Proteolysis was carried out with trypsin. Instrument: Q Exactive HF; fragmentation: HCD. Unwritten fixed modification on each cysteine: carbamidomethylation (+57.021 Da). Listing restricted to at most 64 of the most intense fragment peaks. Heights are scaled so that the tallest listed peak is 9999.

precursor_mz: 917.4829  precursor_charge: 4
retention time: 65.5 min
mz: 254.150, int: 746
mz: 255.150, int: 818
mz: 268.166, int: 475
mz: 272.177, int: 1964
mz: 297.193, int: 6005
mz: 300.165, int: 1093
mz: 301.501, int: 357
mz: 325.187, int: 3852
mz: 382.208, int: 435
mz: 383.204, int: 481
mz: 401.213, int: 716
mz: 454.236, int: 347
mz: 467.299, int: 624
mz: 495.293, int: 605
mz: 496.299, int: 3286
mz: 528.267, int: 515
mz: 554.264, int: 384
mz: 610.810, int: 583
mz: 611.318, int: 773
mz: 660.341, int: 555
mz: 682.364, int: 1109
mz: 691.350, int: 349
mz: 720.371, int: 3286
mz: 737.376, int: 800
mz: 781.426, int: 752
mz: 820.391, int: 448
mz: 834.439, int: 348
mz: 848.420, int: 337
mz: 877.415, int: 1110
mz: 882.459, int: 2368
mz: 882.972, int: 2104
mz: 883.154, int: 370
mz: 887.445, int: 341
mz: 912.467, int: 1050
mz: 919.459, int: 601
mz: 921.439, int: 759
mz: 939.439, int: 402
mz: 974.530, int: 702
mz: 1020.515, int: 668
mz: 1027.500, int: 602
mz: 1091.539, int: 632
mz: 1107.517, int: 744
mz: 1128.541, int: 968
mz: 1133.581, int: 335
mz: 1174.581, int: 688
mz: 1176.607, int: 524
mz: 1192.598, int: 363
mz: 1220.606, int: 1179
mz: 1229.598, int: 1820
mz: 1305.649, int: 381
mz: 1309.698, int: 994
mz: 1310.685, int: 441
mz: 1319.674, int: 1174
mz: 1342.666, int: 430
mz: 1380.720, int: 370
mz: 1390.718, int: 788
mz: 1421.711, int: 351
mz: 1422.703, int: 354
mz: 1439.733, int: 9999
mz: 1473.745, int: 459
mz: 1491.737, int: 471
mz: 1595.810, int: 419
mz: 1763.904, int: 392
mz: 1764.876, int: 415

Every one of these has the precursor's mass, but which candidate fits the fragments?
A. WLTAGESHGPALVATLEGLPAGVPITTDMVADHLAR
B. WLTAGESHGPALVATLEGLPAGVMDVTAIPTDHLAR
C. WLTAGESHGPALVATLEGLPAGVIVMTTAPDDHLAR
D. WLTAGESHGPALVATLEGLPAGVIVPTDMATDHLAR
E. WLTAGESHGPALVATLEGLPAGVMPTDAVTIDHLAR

A
Matched b and y ions by option: 25 for A, 18 for B, 18 for C, 18 for D and 19 for E.

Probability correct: 99%
Interpreted peaks: y4 = 496.299; y5 = 611.318; y6 = 682.364; y7 = 781.426; y8 = 912.467; y9 = 1027.500; y10 = 1128.541; y11 = 1229.598; y12 = 1342.666; y13 = 1439.733; y13++ = 720.371; y15 = 1595.810; y17 = 1763.904; y17++ = 882.459; b2 = 300.165; b3 = 401.213; b9 = 939.439; b11 = 1107.517; b11++ = 554.264; b12 = 1220.606; b12++ = 610.810; b13 = 1319.674; b13++ = 660.341; b14 = 1390.718; b15 = 1491.737; y7-H2O++ = 382.208; y13-H2O = 1421.711; y13-NH3 = 1422.703; b3-H2O = 383.204; b4-H2O = 454.236; b9-H2O = 921.439; b15-H2O = 1473.745; b15-H2O++ = 737.376; a2 = 272.177; internal GVP = 254.150; internal GLP = 268.166; internal PAGV = 325.187; internal PITTD = 528.267